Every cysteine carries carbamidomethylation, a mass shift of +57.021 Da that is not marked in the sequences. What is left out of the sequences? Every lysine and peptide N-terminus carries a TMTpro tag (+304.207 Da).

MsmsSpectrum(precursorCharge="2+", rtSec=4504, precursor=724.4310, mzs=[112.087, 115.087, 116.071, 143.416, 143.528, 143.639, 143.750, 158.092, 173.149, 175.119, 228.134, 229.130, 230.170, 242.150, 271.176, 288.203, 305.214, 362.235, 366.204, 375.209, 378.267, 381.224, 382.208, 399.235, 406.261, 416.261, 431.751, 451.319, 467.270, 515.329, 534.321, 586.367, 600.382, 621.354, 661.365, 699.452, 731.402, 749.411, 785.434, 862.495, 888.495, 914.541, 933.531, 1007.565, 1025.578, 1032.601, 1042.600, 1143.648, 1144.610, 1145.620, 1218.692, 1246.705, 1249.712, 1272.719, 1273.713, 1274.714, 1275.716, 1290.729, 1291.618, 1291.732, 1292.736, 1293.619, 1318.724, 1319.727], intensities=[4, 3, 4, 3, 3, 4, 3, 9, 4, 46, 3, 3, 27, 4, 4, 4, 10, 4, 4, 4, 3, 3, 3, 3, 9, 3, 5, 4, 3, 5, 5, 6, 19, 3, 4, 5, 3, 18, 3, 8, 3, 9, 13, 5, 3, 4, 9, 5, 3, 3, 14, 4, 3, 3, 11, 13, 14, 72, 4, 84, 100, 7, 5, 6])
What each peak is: 112.087 imm. R-17, 158.092 y1-17, 175.119 y1, 271.176 y2-17, 288.203 y2, 305.214 whole tag, 378.267 a1, 399.235 y3-17, 406.261 b1, 416.261 y3, 515.329 y4, 534.321 b2, 586.367 y5, 621.354 b3, 699.452 y6, 731.402 b4-18, 749.411 b4, 862.495 b5, 914.541 y8, 933.531 b6, 1025.578 y9-17, 1032.601 b7, 1042.600 y9
Ranking:
1. TQSQLAVQIR | 99%
Mods: only the fixed ones; Chemical formula: C56[13C]7H111N17[15N]2O19; Intensity explained: 28%; From protein: Serine protease HTRA2, mitochondrial (HTRA2, O43464); Location: 433-442; Taxon: Homo sapiens; Measured neutral mass: 1446.847 Da; Order taken from the database: none

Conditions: Species sampled: Homo sapiens. Cleavage enzyme: trypsin. MS2 spectra: HCD, acquired on Orbitrap Exploris 480.